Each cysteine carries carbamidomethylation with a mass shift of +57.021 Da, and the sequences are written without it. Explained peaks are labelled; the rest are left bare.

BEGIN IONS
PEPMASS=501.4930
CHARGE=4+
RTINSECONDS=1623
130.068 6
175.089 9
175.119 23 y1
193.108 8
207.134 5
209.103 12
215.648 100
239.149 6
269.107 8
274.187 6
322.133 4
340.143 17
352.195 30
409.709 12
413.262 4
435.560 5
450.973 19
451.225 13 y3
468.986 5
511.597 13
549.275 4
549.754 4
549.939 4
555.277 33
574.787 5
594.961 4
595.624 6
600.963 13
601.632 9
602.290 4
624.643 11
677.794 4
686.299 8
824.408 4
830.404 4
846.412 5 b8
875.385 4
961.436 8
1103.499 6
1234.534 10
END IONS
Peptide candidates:
- GWPFSAVTVEDYTVFER (0.60)
- none of these (0.40)
Measured neutral mass: 2001.943 Da

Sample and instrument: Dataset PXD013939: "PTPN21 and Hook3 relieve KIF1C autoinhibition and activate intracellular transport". Species: Homo sapiens. Experimental condition: material: purified recombinant KIF1C-GFP; treatment: none (KIF1C alone); salt: 150 mM NaCl. Peptides were generated by digestion with trypsin. Data acquired on Orbitrap Fusion.